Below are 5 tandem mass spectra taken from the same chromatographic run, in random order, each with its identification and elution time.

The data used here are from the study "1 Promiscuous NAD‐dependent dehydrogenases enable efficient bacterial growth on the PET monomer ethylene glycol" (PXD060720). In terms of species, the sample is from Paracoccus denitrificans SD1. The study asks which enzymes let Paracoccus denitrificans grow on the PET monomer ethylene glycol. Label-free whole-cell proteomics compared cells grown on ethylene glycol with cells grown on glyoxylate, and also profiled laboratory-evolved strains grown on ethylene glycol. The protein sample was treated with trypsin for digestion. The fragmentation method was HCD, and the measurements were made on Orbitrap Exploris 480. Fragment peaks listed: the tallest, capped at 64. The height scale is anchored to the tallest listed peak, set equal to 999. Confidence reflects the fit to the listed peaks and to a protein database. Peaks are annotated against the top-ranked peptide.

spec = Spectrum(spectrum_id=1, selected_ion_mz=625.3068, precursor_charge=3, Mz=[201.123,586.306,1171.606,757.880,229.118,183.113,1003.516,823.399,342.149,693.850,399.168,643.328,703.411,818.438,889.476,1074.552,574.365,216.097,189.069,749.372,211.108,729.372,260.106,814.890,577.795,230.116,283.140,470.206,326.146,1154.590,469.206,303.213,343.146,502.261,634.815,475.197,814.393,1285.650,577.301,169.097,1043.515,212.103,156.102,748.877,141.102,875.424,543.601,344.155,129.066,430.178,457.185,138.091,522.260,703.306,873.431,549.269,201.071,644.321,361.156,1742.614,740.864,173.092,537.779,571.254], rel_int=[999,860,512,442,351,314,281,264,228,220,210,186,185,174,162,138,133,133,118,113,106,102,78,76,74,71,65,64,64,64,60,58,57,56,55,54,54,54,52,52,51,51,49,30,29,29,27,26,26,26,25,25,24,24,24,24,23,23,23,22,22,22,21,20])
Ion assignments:
mz,ion
303.213,y_2 +RK
574.365,y_5 +GTI
703.411,y_6 +E
818.438,y_7 +D
889.476,y_8 +A
1003.516,y_9 +N
502.261,y_9^2+
1074.552,y_10 +A
537.779,y_10^2+
1171.606,y_11 +P
586.306,y_11^2+
1285.650,y_12 +N
643.328,y_12^2+
693.850,y_13^2+ +T
729.372,y_14^2+ +A
757.880,y_15^2+ +G
823.399,y_16^2+ +M
549.269,y_16^3+
229.118,b_2 +EV
703.306,b_7
1154.590,y_11-NH3
577.301,y_11-H2O^2+
577.795,y_11-NH3^2+
634.815,y_12-NH3^2+
748.877,y_15-H2O^2+
749.372,y_15-NH3^2+
814.393,y_16-H2O^2+
814.890,y_16-NH3^2+
211.108,b_2-H2O
342.149,b_3-H2O
399.168,b_4-H2O
470.206,b_5-H2O
571.254,b_6-H2O
201.123,a_2
129.066,internal GA
141.102,internal PA-CO
169.097,internal PA
173.092,internal AT
189.069,internal MG
212.103,internal NP
216.097,internal TN
260.106,internal MGA
283.140,internal NPA
344.155,internal GATN
361.156,internal MGAT
469.206,internal PANAD
Leading candidate: EVMGATNPANADEGTIRK
Assignment confidence: confident
Runners-up: none found
RT: 24.9 min

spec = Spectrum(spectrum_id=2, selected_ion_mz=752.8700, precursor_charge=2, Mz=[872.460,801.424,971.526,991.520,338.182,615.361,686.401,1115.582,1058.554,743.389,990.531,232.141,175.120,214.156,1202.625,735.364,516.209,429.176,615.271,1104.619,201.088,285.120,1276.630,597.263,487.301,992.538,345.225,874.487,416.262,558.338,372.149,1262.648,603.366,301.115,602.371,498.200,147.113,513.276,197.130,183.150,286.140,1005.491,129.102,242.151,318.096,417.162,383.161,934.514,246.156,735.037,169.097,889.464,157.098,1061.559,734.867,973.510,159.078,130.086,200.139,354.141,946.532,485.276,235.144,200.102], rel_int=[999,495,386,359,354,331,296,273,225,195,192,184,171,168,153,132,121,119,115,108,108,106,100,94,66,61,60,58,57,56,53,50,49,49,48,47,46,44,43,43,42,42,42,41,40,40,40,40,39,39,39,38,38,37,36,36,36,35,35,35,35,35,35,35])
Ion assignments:
mz,ion
175.120,y_1 +R
232.141,y_2 +G
345.225,y_3 +L
416.262,y_4 +A
487.301,y_5 +A
558.338,y_6 +A
615.361,y_7 +G
686.401,y_8 +A
801.424,y_9 +D
872.460,y_10 +A
971.526,y_11 +V
1058.554,y_12 +S
1115.582,y_13 +G
1202.625,y_14 +S
159.078,b_2 +TG
285.120,b_4-H2O
372.149,b_5-H2O
429.176,b_6-H2O
516.209,b_7-H2O
615.271,b_8-H2O
200.102,internal AGA
242.151,internal ALG
286.140,internal VAD
Leading candidate: TGSGSGSVADAGAAALGR
Assignment confidence: confident
Runners-up: none found
RT: 32.5 min

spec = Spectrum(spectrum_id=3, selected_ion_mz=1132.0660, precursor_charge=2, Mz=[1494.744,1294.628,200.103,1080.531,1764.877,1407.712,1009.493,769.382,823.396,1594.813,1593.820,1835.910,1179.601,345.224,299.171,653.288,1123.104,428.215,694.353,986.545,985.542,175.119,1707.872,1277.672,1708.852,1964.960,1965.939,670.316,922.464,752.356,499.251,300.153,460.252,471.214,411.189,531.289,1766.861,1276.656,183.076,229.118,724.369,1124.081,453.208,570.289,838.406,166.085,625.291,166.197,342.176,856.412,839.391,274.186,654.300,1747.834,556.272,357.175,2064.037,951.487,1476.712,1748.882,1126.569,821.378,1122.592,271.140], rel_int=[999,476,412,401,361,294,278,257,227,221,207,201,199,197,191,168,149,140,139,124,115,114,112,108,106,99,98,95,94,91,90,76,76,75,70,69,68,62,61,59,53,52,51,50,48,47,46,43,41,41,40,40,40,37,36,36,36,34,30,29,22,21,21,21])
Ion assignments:
mz,ion
175.119,y_1 +R
274.186,y_2 +V
345.224,y_3 +A
460.252,y_4 +D
531.289,y_5 +A
694.353,y_6 +Y
823.396,y_7 +E
922.464,y_8 +V
1009.493,y_9 +S
1080.531,y_10 +A
1179.601,y_11 +V
1294.628,y_12 +D
1407.712,y_13 +I
1494.744,y_14 +S
1593.820,y_15 +V
1764.877,y_17 +GN
1835.910,y_18 +A
1964.960,y_19 +E
2064.037,y_20 +V
200.103,b_2 +AQ
299.171,b_3 +V
428.215,b_4 +E
499.251,b_5 +A
556.272,b_6 +G
670.316,b_7 +N
769.382,b_8 +V
856.412,b_9 +S
183.076,b_2-NH3
411.189,b_4-NH3
653.288,b_7-NH3
752.356,b_8-NH3
838.406,b_9-H2O
839.391,b_9-NH3
951.487,b_10-H2O
229.118,internal VE
271.140,internal GNV
300.153,internal VEA
342.176,internal AGNV
357.175,internal QVE
1594.813,y_15 M+1
Leading candidate: AQVEAGNVSIDVASVEYADAVR
Assignment confidence: confident
Runners-up: none found
RT: 72.1 min

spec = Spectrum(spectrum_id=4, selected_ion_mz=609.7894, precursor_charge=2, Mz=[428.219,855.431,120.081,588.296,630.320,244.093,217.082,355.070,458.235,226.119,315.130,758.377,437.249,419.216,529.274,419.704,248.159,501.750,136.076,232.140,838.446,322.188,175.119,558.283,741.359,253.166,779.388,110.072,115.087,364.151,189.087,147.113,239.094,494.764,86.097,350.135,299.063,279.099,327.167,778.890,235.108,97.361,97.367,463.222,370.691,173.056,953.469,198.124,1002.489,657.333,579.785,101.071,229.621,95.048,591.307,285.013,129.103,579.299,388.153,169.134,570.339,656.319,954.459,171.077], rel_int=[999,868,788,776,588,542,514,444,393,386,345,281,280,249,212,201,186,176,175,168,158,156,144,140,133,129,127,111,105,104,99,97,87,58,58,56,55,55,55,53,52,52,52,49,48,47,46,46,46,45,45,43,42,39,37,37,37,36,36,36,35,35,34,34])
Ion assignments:
mz,ion
175.119,y_1 +R
232.140,y_2 +G
458.235,y_4 +PE
529.274,y_5 +A
630.320,y_6 +T
758.377,y_7 +Q
855.431,y_8 +P
428.219,y_8^2+
1002.489,y_9 +F
501.750,y_9^2+
217.082,b_2 +TD
364.151,b_3 +F
741.359,y_7-NH3
370.691,y_7-H2O^2+
419.216,y_8-H2O^2+
419.704,y_8-NH3^2+
189.087,a_2
198.124,internal PQ-CO
226.119,internal PQ
327.167,internal PQT
101.071,imm Q
120.081,imm F
Leading candidate: TDFPQTAPEGR
Assignment confidence: confident
Runners-up: none found
RT: 24.4 min

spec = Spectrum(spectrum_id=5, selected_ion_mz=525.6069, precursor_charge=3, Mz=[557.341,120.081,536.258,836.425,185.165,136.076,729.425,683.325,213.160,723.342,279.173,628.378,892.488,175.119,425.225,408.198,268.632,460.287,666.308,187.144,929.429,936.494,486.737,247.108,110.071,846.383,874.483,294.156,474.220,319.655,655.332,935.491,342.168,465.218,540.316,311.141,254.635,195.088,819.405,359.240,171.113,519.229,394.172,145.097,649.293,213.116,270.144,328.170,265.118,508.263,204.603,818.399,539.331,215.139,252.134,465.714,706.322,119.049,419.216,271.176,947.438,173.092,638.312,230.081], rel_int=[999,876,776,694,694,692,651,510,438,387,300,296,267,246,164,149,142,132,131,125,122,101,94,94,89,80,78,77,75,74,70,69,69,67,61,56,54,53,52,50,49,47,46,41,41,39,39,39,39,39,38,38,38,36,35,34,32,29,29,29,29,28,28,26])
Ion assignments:
mz,ion
175.119,y_1 +R
359.240,y_3 +AI
460.287,y_4 +T
557.341,y_5 +P
279.173,y_5^2+
628.378,y_6 +A
729.425,y_7 +T
892.488,y_8 +Y
195.088,b_2 +HG
294.156,b_3 +V
408.198,b_4 +N
204.603,b_4^2+
536.258,b_5 +Q
268.632,b_5^2+
683.325,b_6 +F
342.168,b_6^2+
846.383,b_7 +Y
947.438,b_8 +T
474.220,b_8^2+
271.176,y_2-NH3
539.331,y_5-H2O
540.316,y_5-NH3
874.483,y_8-H2O
519.229,b_5-NH3
929.429,b_8-H2O
465.218,b_8-H2O^2+
465.714,b_8-NH3^2+
508.263,a_5
655.332,a_6
818.399,a_7
145.097,internal TA-CO
173.092,internal TA
247.108,internal YT-H2O
252.134,internal TAP-H2O
265.118,internal YT
270.144,internal TAP
311.141,internal FY
110.071,imm H
120.081,imm F
136.076,imm Y
Leading candidate: HGVNQFYTAPTAIR
Assignment confidence: confident
Runners-up: none found
RT: 42.9 min